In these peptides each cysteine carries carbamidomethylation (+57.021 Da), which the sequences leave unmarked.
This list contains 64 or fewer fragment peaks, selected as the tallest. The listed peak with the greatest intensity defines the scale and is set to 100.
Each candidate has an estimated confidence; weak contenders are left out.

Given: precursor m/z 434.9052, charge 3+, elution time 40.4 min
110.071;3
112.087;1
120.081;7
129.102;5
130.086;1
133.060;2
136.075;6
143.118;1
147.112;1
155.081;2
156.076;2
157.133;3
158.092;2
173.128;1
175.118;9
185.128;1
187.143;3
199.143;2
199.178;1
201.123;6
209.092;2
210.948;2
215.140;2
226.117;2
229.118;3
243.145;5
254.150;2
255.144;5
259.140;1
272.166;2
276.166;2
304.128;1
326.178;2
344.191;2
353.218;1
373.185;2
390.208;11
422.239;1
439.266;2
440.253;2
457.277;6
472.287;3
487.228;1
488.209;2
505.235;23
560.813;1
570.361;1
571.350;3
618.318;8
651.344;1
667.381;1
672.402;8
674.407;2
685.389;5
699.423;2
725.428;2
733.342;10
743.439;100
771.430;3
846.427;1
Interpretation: NKTLLDIDNTR
Posterior probability: 99%
Elemental formula: C54H95N17O20
Calculated mass: 1301.6939 Da
Error: -0.1 ppm
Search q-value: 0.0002
Source protein: Keratin, type I cytoskeletal 9 (KRT9, P35527)
Protein positions: 223-233
Precursor neutral mass: 1301.694 Da
Matched peaks:
110.071;3 [n/a]
112.087;1 [imm R-NH3]
120.081;7 [n/a]
129.102;5 [n/a]
130.086;1 [n/a]
133.060;2 [n/a]
136.075;6 [n/a]
143.118;1 [n/a]
147.112;1 [n/a]
155.081;2 [n/a]
156.076;2 [n/a]
157.133;3 [n/a]
158.092;2 [y1-NH3]
173.128;1 [n/a]
175.118;9 [y1]
185.128;1 [n/a]
187.143;3 [n/a]
199.143;2 [n/a]
199.178;1 [n/a]
201.123;6 [n/a]
209.092;2 [n/a]
210.948;2 [n/a]
215.140;2 [n/a]
226.117;2 [b2-NH3]
229.118;3 [n/a]
243.145;5 [b2]
254.150;2 [n/a]
255.144;5 [n/a]
259.140;1 [y2-NH3]
272.166;2 [n/a]
276.166;2 [y2]
304.128;1 [n/a]
326.178;2 [b3-H2O]
344.191;2 [b3]
353.218;1 [n/a]
373.185;2 [y3-NH3]
390.208;11 [y3]
422.239;1 [n/a]
439.266;2 [b4-H2O]
440.253;2 [b4-NH3]
457.277;6 [b4]
472.287;3 [n/a]
487.228;1 [y4-H2O]
488.209;2 [y4-NH3]
505.235;23 [y4]
560.813;1 [n/a]
570.361;1 [b5]
571.350;3 [n/a]
618.318;8 [y5]
651.344;1 [n/a]
667.381;1 [b6-H2O]
672.402;8 [n/a]
674.407;2 [n/a]
685.389;5 [b6]
699.423;2 [n/a]
725.428;2 [n/a]
733.342;10 [y6]
743.439;100 [n/a]
771.430;3 [n/a]
846.427;1 [y7]

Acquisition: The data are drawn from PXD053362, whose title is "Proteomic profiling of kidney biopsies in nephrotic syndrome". The sample under study is from Homo sapiens. Recorded for this sample: material: laser-microdissected kidney biopsy tissue (FFPE); clinical group: idiopathic nephrotic syndrome. For digestion, trypsin was used. Setup: Orbitrap Exploris 480, HCD.